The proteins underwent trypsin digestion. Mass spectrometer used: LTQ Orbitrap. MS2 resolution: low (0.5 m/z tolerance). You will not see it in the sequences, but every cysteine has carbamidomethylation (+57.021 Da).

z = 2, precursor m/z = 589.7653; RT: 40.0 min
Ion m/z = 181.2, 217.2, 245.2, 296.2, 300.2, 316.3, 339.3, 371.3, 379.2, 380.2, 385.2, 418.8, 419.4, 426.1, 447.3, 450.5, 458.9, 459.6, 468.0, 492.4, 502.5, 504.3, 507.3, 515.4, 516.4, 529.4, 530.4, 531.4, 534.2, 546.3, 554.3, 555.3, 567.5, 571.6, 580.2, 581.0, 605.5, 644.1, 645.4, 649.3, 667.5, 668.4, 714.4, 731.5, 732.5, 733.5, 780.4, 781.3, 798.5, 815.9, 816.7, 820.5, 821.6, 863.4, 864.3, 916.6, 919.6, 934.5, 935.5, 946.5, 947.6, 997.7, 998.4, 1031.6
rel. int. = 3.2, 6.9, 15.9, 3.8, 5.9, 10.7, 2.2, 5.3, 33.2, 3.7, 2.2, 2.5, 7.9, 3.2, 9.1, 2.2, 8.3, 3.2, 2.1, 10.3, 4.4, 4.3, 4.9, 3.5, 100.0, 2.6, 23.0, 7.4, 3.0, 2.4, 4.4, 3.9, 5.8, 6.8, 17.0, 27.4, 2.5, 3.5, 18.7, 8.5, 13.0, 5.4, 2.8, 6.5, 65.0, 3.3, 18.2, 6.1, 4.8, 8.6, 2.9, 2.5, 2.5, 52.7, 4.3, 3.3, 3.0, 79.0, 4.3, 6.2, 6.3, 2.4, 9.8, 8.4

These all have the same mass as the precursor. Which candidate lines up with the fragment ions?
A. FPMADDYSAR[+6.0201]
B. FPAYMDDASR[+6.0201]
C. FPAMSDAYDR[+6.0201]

Selected: C, FPAMSDAYDR[+6.0201]. b and y ions matched: 11 for A, 10 for B and 17 for C.

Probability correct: 99%
Ions assigned: 516.4 y9^2 | 934.5 y8 | 732.5 y6 | 863.4 y7 | 581.0 precursor-18^2 | 530.4 y4 | 645.4 y5 | 245.2 b2 | 316.3 b3 | 998.4 b9 | 447.3 b4 | 649.3 b6 | 1031.6 y9 | 531.4 y4 13C | 217.2 a2 | 864.3 y7 13C | 935.5 y8 13C | 296.2 y2 | 733.5 y6 13C | 181.2 y1 | 534.2 b5 | 714.4 y6-18